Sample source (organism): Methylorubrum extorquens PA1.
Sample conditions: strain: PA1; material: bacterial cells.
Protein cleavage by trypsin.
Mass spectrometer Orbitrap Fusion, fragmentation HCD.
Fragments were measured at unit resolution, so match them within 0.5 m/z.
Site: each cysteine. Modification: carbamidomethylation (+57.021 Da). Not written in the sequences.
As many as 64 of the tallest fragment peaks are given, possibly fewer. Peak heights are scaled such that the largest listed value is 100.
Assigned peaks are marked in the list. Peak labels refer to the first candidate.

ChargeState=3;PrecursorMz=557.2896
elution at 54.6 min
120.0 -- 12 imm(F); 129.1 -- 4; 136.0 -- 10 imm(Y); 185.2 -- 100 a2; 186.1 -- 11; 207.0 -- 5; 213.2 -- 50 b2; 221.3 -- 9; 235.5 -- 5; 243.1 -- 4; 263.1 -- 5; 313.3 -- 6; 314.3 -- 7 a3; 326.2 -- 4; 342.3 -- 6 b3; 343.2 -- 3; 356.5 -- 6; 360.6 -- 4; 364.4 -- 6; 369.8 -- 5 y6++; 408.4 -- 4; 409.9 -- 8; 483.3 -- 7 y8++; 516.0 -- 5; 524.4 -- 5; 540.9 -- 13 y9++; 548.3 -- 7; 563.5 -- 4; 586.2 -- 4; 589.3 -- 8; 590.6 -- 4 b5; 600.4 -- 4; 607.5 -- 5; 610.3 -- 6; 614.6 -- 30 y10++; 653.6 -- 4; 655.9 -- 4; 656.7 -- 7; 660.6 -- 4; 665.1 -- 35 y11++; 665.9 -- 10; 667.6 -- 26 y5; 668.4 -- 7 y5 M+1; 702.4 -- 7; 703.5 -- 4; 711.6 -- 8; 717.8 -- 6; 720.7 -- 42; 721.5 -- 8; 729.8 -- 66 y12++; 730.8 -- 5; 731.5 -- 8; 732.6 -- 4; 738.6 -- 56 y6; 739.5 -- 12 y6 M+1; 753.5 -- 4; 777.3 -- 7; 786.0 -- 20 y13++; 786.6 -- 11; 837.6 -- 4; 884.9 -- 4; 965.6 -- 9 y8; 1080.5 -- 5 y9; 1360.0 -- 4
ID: VLETFDNIASNYRK, probability 99%
Modifications: none | Theoretical neutral mass: 1668.8471 Da | Explained intensity: 63% | Bonds covered: 8 of 13 | Protein: RNA polymerase sigma factor RpoD (rpoD, A0A2N9AYB8) | Protein positions: 259-272 | Observed mass: 1668.847 Da | Residues whose order the peaks leave open: N7-I8, S10-K14